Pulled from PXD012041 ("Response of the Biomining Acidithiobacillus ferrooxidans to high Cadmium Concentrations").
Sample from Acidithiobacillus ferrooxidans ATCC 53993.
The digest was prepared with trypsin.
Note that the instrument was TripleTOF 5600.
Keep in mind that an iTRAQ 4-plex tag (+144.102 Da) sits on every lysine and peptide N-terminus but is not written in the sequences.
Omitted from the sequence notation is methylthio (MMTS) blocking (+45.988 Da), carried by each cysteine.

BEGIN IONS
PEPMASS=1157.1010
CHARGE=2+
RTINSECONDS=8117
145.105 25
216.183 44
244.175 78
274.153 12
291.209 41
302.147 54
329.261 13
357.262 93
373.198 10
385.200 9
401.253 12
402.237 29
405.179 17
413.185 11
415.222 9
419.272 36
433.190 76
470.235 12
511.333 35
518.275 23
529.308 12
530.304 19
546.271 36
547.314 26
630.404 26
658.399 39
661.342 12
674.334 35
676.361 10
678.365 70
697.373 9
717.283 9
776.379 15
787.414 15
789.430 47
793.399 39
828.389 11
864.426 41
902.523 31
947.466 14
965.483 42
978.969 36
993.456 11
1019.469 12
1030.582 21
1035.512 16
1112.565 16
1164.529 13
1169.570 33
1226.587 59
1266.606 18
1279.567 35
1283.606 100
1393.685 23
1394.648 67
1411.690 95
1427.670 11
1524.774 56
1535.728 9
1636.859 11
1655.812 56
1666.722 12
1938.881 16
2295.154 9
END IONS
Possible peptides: {"VIPGFMIQGGGFTADMQQK": "99%"}
Elemental formula: C98[13C]6H165N25[15N]2O28S2
Mass error: -1.1 ppm
Share of listed intensity explained: 80%
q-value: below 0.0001
Neutral mass: 2312.187 Da
What each peak is:
m/z 216.183: a1
m/z 244.175: b1
m/z 291.209: y1
m/z 302.147: internal PGF
m/z 329.261: a2
m/z 357.262: b2
m/z 402.237: y2-NH3
m/z 419.272: y2
m/z 433.190: internal PGFM
m/z 511.333: b4
m/z 530.304: y3-NH3
m/z 546.271: internal PGFMI
m/z 630.404: a5
m/z 658.399: b5
m/z 661.342: y4-NH3
m/z 678.365: y4
m/z 776.379: y5-NH3
m/z 789.430: b6
m/z 793.399: y5
m/z 828.389: y14^2
m/z 864.426: y6
m/z 902.523: b7
m/z 947.466: y7-H2O
m/z 965.483: y7
m/z 978.969: y17^2
m/z 1030.582: b8
m/z 1035.512: y18^2
m/z 1112.565: y8
m/z 1169.570: y9
m/z 1226.587: y10
m/z 1266.606: y11-NH3
m/z 1283.606: y11
m/z 1393.685: y12-H2O
m/z 1394.648: y12-NH3
m/z 1411.690: y12
m/z 1524.774: y13
m/z 1655.812: y14
m/z 1938.881: y17-H2O